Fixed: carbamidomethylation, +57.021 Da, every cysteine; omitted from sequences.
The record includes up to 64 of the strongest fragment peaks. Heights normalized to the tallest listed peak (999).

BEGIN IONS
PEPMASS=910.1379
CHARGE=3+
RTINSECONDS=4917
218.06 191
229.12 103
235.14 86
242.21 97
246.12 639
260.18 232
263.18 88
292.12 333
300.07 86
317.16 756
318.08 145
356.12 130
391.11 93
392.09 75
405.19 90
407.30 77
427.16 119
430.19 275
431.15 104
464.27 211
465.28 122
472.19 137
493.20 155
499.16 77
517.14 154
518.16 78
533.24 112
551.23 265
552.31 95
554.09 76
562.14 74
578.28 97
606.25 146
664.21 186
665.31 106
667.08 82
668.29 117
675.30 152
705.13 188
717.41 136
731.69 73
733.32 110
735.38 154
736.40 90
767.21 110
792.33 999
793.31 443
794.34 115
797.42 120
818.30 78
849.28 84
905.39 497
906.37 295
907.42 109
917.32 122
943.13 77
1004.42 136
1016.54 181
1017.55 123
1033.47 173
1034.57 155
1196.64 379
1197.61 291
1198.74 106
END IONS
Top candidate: NMAISPEEAYDLVVYQIGALSGFLK
Estimated confidence: very high
Molecular formula: C125H194N28O38S
Calculated monoisotopic mass: 2727.3830 Da
Precursor mass error: +3.3 ppm
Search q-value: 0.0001
Protein match: 5-oxoprolinase subunit A (pxpA, P42963)
Species: Bacillus subtilis
Precursor neutral mass: 2727.392 Da
Residues whose order the peaks leave open: N1-M2, P6-L12, Y15-Q16, L24-K25
Annotated peaks: a2 at 218.06; b2 at 246.12; y2 at 260.18; b3-NH3 at 300.07; b3 at 317.16; y3 at 407.30; b4 at 430.19; b4 13C at 431.15; y4 at 464.27; b5-H2O at 499.16; b5 at 517.14; y5-H2O at 533.24; y5 at 551.23; y5 13C at 552.31; y6 at 664.21; y6 13C at 665.31; b12++ at 668.29; b13++ or y7-H2O at 717.41; y7 at 735.38; y7 13C at 736.40; y8 at 792.33; y8 13C at 793.31; y9 at 905.39; y9 13C at 906.37; y10-NH3 at 1016.54; y10-NH3 13C at 1017.55; y10 or b19++ at 1033.47; y11 at 1196.64; y11 13C at 1197.61

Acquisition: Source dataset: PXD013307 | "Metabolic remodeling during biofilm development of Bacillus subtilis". Biological source: Bacillus subtilis subsp. subtilis NCIB 3610 = ATCC 6051 = DSM 10. The sample: strain: NCIB 3610; material: pellicle biofilm cells; time: 28 h. Proteolysis: trypsin. The data were collected using HCD fragmentation. MS2 resolution: low (0.5 m/z tolerance).